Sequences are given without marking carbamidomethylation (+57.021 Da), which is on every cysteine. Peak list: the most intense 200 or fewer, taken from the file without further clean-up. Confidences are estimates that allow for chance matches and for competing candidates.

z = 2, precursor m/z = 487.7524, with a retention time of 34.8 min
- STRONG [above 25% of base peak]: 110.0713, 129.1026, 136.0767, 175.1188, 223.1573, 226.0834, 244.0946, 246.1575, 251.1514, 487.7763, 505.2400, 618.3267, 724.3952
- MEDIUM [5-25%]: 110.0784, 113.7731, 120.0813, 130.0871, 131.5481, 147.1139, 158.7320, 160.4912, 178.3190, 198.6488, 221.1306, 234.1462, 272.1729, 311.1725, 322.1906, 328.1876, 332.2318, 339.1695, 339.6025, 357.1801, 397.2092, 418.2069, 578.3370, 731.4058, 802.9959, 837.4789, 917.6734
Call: ENIISGN[Deamidated]AR, 99%
Molecular formula: C39H67N13O16
Monoisotopic mass: 973.4829 Da
Precursor mass error: +7.6 ppm
Share of listed intensity explained: 41%
Backbone bonds with an ion: 6 of 8
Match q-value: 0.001
Measured neutral mass: 973.490 Da
Order not fixed by the main ion series: E1-N2, G6-N7
Peak labels:
m/z 246.1575: y2
m/z 505.2400: y5
m/z 618.3267: y6
m/z 244.0946: b2
m/z 226.0834: b2-H2O
m/z 175.1188: y1
m/z 418.2069: y4
m/z 339.1695: b3-H2O
m/z 357.1801: b3
m/z 731.4058: y7

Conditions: The protease used was trypsin. Instrument: Orbitrap Fusion Lumos, HCD.